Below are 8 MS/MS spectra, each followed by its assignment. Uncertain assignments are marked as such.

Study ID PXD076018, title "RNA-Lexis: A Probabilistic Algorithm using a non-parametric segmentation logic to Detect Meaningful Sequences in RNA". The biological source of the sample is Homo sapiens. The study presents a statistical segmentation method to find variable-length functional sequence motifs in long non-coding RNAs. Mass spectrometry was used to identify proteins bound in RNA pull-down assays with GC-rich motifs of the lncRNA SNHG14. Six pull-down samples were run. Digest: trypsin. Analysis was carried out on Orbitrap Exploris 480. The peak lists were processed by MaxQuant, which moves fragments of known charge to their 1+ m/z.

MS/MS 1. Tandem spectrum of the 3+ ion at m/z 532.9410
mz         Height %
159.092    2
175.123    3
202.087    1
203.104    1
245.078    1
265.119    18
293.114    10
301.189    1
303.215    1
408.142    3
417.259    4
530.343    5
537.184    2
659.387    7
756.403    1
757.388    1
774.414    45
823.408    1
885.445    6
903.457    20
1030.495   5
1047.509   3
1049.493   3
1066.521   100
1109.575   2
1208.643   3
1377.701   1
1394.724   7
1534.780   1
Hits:
1) TTWVTK[Carbamidomethyl]HAAENPGK 0.40
Labelled peaks: {"Imm-W": 159.092, "b2": 203.104, "y3": 301.189, "b6-H2O": 756.403, "b6-NH3": 757.388, "b6": 774.414, "y8": 823.408, "y10": 1109.575, "y11": 1208.643, "y12-NH3": 1377.701, "y12": 1394.724}

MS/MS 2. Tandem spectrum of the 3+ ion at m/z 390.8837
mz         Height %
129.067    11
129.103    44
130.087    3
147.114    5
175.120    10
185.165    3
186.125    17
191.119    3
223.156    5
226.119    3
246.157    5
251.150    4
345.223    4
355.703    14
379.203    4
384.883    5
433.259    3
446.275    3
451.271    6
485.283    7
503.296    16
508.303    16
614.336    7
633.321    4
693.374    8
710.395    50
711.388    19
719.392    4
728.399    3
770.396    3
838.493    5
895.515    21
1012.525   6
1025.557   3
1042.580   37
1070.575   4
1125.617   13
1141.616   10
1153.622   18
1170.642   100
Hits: unknown

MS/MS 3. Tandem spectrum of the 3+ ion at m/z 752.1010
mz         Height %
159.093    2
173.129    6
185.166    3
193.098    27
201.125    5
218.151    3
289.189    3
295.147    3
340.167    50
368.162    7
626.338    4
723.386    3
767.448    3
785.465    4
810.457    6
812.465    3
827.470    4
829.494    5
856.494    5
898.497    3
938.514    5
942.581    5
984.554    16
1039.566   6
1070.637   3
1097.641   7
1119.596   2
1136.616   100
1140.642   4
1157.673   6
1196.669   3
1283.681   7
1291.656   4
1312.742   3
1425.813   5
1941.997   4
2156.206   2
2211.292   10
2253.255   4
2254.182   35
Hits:
1) IRIDSLSAQLSQLQK[Carbamyl]QLAAK 0.40
Labelled peaks: {"y2-NH3": 201.125, "y2": 218.151, "y3": 289.189, "b7-H2O": 767.448, "y7-NH3": 812.465, "y7": 829.494, "b8": 856.494, "y8": 942.581, "b9": 984.554, "y9": 1070.637, "b10": 1097.641, "y10-NH3": 1140.642, "y10": 1157.673, "b12": 1312.742, "b13": 1425.813}

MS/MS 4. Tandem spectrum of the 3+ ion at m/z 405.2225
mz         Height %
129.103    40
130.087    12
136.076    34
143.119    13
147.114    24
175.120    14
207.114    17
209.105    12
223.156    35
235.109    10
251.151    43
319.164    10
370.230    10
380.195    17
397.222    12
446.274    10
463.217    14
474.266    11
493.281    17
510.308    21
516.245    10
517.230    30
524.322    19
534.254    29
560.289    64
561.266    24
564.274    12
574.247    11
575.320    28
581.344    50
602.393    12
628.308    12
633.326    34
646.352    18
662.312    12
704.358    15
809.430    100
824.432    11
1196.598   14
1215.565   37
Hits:
1) [Carbamidomethyl]-KGPGLAVQSGDK 0.65
2) K[Carbamidomethyl]GPGLAVQSGDK 0.10
Too few site-determining ions to place the modification firmly.
Labelled peaks for the first candidate: {"y1-H2O": 129.103, "y1-NH3": 130.087, "y1": 147.114, "y3": 319.164, "b4-NH3": 380.195, "b4": 397.222, "b5-NH3": 493.281, "b5": 510.308, "y5-H2O": 516.245, "y5-NH3": 517.230, "y5": 534.254, "b6": 581.344, "y6": 633.326, "y7": 704.358}

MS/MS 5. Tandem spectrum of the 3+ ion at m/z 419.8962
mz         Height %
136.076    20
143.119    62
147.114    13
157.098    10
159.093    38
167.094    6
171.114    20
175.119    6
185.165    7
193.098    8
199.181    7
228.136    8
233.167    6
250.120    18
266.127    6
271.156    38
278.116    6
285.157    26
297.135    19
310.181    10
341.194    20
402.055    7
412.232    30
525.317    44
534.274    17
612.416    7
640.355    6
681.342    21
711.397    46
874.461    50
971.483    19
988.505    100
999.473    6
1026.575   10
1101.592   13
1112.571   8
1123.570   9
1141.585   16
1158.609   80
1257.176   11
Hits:
1) VGINYWLAH[Carbamidomethyl]K 0.90
Monoisotopic mass: 1256.6666 Da
Labelled peaks: {"Imm-Y": 136.076, "GI-CO internal": 143.119, "y1": 147.114, "b2": 157.098, "Imm-W": 159.093, "GI internal": 171.114, "IN internal": 228.136, "NY-CO internal": 250.120, "AH[Carbamidomethyl] internal": 266.127, "NY internal": 278.116, "GIN internal": 285.157, "y2": 341.194, "y3": 412.232, "y4": 525.317, "YWLA internal": 534.274, "y5": 711.397, "y6": 874.461, "y7-NH3": 971.483, "y7": 988.505, "y8": 1101.592, "y9-NH3": 1141.585, "y9": 1158.609}

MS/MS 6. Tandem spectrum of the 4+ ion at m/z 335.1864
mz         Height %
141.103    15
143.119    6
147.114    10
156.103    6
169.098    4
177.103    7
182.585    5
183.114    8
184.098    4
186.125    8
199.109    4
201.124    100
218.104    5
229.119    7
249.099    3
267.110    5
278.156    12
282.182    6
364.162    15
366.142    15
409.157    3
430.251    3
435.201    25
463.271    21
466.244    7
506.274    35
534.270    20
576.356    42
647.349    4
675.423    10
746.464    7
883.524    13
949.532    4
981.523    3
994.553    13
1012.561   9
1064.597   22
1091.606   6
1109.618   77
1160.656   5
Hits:
1) DLPEHAVLK[Carbamidomethyl]MK 0.75
Labelled peaks: {"y1": 147.114, "a2": 201.124, "b2": 229.119, "EH-H2O internal": 249.099, "EH internal": 267.110, "y2": 278.156, "PEH internal": 364.162, "LK[Carbamidomethyl]M internal": 430.251, "PEHA internal": 435.201, "y3": 463.271, "PEHAV internal": 534.270, "y4": 576.356, "y5": 675.423, "y6": 746.464, "y7": 883.524, "y8-H2O": 994.553, "y8": 1012.561, "y9-H2O": 1091.606, "y9": 1109.618}

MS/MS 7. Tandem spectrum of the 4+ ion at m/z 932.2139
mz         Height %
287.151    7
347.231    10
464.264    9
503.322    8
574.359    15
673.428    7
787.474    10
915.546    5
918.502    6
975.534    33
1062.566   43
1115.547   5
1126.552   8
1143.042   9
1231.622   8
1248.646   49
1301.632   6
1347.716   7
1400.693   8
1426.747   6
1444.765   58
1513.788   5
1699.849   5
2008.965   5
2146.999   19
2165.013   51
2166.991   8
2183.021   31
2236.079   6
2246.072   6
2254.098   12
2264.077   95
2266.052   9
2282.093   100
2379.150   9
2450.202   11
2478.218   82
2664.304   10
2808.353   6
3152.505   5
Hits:
1) [Carbamidomethyl]-LGVHPLSC[Carbamidomethyl]HGWVLGEHGDSSVPVWSGMNVAGVSLK 0.70
Labelled peaks: {"y3": 347.231, "b4": 464.264, "y5": 503.322, "y6": 574.359, "y7": 673.428, "y8": 787.474, "y10": 975.534, "y11": 1062.566, "b10": 1115.547, "y12-NH3": 1231.622, "y12": 1248.646, "b11": 1301.632, "y13": 1347.716, "b12": 1400.693, "y14-H2O": 1426.747, "y14": 1444.765, "b13": 1513.788, "b15": 1699.849, "b18": 2008.965, "b20-H2O": 2165.013, "b20": 2183.021, "a21": 2254.098, "b21-H2O": 2264.077, "b21": 2282.093, "b22": 2379.150, "b23": 2478.218, "b24": 2664.304, "b26": 2808.353, "b29": 3152.505}

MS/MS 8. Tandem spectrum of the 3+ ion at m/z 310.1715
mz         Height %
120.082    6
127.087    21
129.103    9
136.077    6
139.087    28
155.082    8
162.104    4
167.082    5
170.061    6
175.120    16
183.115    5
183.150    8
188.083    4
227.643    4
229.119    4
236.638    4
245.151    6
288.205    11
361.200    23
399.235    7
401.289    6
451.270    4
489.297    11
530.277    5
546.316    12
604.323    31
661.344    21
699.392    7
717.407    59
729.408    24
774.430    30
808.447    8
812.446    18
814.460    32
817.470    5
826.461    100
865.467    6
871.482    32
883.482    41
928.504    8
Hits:
1) GPLD[Carbamidomethyl]KWR 0.30
2) [Carbamidomethyl]-GPLDKWR 0.25
3) GPLDK[Carbamidomethyl]WR 0.20
Too few site-determining ions to place the modification firmly.
Labelled peaks for the first candidate: {"a2": 127.087, "b2": 155.082, "y1": 175.120, "y3-NH3++": 236.638, "y3++": 245.151, "y2": 361.200, "y3": 489.297, "y4": 661.344, "y5": 774.430, "y6": 871.482, "parent": 928.504}